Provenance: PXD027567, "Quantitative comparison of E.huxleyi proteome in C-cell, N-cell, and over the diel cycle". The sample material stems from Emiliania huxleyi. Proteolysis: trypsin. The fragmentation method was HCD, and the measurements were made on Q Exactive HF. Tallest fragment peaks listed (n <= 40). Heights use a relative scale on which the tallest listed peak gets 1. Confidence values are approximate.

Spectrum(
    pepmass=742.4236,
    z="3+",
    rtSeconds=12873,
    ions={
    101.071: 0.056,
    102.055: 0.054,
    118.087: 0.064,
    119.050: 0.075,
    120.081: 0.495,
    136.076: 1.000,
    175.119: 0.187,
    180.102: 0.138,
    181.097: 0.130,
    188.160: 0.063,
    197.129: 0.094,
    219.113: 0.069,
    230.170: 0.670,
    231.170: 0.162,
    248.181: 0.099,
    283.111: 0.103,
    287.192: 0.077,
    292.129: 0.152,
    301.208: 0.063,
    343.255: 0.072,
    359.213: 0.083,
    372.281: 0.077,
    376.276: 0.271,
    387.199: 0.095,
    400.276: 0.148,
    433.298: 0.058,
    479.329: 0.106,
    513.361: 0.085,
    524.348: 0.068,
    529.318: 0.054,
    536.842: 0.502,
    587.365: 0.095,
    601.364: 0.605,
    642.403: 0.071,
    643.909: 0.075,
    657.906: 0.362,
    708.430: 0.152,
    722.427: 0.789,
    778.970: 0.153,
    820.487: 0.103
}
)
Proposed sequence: [+229.1629]-GIISK[+229.1629]DELELM[+15.9949]YQLV
Chance of being right: 99%
Modifications: a TMT 6/10/11-plex tag on the N-terminus, a TMT 6/10/11-plex tag on K5 and oxidation on M11 | Elemental formula: C95[13C]8H171N19[15N]2O30S | Error: +2.7 ppm | Explained intensity: 65% | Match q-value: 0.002 | Protein match: Uncharacterized protein (EMIHUDRAFT_95543, R1CJA6) | Protein's organism: Emiliania huxleyi | Observed mass: 2224.249 Da
Fragment ions:
118.09,y1
231.17,y2
287.19,b1
400.28,b2
513.36,b3
479.33,b5++
536.84,b6++
601.36,b7++
657.91,b8++
722.43,b9++
778.97,b10++
372.28,a2
292.13,internal-YQ
101.07,imm(Q)
102.06,imm(E)
136.08,imm(Y)
230.17,tag ion